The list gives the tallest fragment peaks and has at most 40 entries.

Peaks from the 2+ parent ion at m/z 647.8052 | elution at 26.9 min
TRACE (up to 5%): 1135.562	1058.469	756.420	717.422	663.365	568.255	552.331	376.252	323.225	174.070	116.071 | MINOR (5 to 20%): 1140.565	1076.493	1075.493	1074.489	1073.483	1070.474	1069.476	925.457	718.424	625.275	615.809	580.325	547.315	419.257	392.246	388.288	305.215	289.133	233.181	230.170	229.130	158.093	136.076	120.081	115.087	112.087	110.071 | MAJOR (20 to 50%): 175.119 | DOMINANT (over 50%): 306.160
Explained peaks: 175.119: y1 +R, 306.160: y2 +M, 568.255: y4 +FD, 392.246: b1 +[TMTpro]-S, 580.325: b3 +TS, 158.093: y1-17, 289.133: y2-17, 663.365: b4-64, 925.457: b6-64, 552.331: a3, 615.809: precursor-64^2+, 112.087: Imm-R-17, 120.081: Imm-F, 305.215: tag ion
Peptide matches:
- [TMTpro]-STSM[Oxidation]FDMR - 99%
PTMs: a TMTpro tag on the N-terminus and oxidation on M4 | Chemical formula: C47[13C]7H88N12[15N]2O18S2 | Precursor error: -4.6 ppm | Intensity explained: 53% | Bonds covered: 5 of 7 | From protein: LIM and calponin homology domains-containing protein 1 (LIMCH1, Q9UPQ0) | Measured neutral mass: 1293.596 Da | Residues the ladder does not order: T2-S3, F5-D6

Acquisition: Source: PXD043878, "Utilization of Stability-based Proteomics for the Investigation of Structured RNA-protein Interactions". The sample was prepared from Homo sapiens. Sample conditions: strain: LNCaP; material: nuclear lysate. Enzymatic digestion was performed using trypsin. Instrument: Orbitrap Exploris 480; fragmentation: HCD.